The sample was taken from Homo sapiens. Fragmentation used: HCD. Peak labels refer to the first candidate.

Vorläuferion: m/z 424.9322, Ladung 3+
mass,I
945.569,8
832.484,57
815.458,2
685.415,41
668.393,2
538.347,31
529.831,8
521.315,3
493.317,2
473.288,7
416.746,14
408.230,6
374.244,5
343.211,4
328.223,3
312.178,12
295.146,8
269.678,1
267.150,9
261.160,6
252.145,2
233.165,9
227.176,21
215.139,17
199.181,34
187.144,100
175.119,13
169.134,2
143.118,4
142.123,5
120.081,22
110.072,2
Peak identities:
| m/z | ion |
|---|---|
| 175.119 | y1 +R |
| 312.178 | y2 +H |
| 538.347 | y4 +LL |
| 269.678 | y4^2+ |
| 685.415 | y5 +F |
| 343.211 | y5^2+ |
| 832.484 | y6 +F |
| 416.746 | y6^2+ |
| 945.569 | y7 +L |
| 473.288 | y7^2+ |
| 529.831 | y8^2+ +L |
| 215.139 | b2 +TI |
| 328.223 | b3 +L |
| 521.315 | y4-NH3 |
| 668.393 | y5-NH3 |
| 815.458 | y6-NH3 |
| 187.144 | a2 |
| 199.181 | internal-IL-CO |
| 227.176 | internal-IL |
| 233.165 | internal-LF-CO |
| 261.160 | internal-LF |
| 267.150 | internal-FF-CO |
| 295.146 | internal-FF |
| 374.244 | internal-LLF |
| 408.230 | internal-LFF |
| 110.072 | immonium H |
| 120.081 | immonium F |
Leading candidate: TILLFFLLHR
Confidence: 99%
Also possible: -
Mods: none
Precursor error: -0.5 ppm
Explained intensity: 97%
Bond coverage: 7 of 9
Order not fixed by the main ion series: T1-I2